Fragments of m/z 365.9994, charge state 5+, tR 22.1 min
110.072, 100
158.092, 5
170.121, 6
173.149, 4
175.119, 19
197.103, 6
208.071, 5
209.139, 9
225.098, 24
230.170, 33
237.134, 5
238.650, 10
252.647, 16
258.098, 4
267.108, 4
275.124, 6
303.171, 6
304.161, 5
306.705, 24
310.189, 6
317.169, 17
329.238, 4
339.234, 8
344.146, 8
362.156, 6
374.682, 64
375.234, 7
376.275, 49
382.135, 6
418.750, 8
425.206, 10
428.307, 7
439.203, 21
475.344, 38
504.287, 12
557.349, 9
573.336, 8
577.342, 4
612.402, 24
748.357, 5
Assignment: (tmt)-HHEDEISHHVK(tmt)
Reliability: 99%
Molecular formula: C74[13C]8H126N22[15N]2O23 | Bonds covered: 9 of 10 | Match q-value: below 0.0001 | Protein match: ATPase inhibitor, mitochondrial (ATP5IF1, F6ZXT0) | Species: Equus caballus | Stretches of unproven order: H1-H2
Marked peaks:
110.072, 100 [immonium H]
158.092, 5 [unknown]
170.121, 6 [unknown]
173.149, 4 [unknown]
175.119, 19 [unknown]
197.103, 6 [int. SH-28]
208.071, 5 [unknown]
209.139, 9 [int. HV-28]
225.098, 24 [int. SH]
230.170, 33 [intact tag]
237.134, 5 [int. HV]
238.650, 10 [unknown]
252.647, 16 [b2^2]
258.098, 4 [unknown]
267.108, 4 [int. HE]
275.124, 6 [int. HH]
303.171, 6 [unknown]
304.161, 5 [unknown]
306.705, 24 [y3^2]
310.189, 6 [unknown]
317.169, 17 [b3^2]
329.238, 4 [unknown]
339.234, 8 [a1]
344.146, 8 [int. SHH-18]
362.156, 6 [int. SHH]
374.682, 64 [b4^2]
375.234, 7 [y4^2]
376.275, 49 [y1]
382.135, 6 [int. HED]
418.750, 8 [y5^2]
425.206, 10 [unknown]
428.307, 7 [unknown]
439.203, 21 [b5^2]
475.344, 38 [y2]
504.287, 12 [b2]
557.349, 9 [unknown]
573.336, 8 [unknown]
577.342, 4 [unknown]
612.402, 24 [y3]
748.357, 5 [b4]

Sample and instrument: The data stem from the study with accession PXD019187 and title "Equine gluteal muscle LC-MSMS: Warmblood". The biological source of the sample is Equus caballus. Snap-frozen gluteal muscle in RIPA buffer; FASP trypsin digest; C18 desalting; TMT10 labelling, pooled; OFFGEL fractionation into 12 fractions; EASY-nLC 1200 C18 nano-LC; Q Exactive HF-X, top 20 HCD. Conditions of this sample: strain: Warmblood; material: gluteus medius muscle; mixed groups: myofibrillar myopathy and control horses in one TMT10 set; extract: RIPA buffer protein extract, tryptic peptides. Protein digestion was performed with trypsin.